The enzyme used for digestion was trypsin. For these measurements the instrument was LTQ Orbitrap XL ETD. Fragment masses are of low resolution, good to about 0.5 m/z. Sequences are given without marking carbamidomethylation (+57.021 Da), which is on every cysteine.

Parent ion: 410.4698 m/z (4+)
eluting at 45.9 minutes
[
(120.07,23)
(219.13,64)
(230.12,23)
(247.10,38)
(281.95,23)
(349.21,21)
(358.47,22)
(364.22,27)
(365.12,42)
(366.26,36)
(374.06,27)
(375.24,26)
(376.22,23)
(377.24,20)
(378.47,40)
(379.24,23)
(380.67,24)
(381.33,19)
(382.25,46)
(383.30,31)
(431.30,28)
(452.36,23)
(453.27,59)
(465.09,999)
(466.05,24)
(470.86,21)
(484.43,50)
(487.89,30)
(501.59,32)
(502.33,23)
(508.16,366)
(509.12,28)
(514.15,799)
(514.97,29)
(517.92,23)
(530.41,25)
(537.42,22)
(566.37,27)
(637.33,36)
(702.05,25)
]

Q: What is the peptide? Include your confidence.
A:
  VFTTRPYHALFMR - 99%

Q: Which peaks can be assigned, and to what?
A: 453.27 is y3, 566.37 is y4, 517.92 is y8²⁺, 465.09 is y11³⁺, 514.15 is y12³⁺, 247.10 is b2, 537.42 is b9²⁺, 508.16 is y12-H2O³⁺, 219.13 is a2, 120.07 is imm(F)

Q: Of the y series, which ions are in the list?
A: y3, y4, y8, y11 and y12.

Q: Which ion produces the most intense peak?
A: The peak at m/z 465.09 is assigned to y11³⁺, which represents the last 11 residues (TTRPYHALFMR), charge 3+.